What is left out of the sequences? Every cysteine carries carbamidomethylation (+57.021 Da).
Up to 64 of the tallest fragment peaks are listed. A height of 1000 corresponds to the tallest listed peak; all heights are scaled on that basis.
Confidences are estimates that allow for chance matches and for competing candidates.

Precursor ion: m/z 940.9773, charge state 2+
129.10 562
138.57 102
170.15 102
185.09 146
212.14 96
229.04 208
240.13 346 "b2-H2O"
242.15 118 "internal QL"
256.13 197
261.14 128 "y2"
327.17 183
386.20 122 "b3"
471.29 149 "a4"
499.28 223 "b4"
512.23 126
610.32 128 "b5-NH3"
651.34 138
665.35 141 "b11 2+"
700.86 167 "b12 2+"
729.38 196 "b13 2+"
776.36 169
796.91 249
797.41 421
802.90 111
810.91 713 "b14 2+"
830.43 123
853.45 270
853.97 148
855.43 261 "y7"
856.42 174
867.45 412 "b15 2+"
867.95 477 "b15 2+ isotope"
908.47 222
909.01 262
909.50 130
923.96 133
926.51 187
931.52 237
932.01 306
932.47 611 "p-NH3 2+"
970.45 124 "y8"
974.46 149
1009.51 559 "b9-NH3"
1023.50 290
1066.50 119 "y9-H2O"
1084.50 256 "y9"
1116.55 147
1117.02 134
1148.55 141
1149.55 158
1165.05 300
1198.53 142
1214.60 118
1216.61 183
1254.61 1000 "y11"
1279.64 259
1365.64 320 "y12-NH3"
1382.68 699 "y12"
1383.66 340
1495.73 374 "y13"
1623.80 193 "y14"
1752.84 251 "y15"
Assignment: KEQLQGLNDRFAGYIE
Probability: 99%
Explained intensity: 52%
Bonds covered: 13 of 15
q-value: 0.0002
Protein match: Neurofilament medium polypeptide (NEFM, P07197)
Residues: 102-117
Species: Homo sapiens
Precursor neutral mass: 1879.940 Da

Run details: In terms of species, the sample is from Homo sapiens. The sample: material: frontal cortex; clinical group: Alzheimer's disease. Cleaved with Lys-N. These are HCD spectra acquired on Orbitrap Eclipse.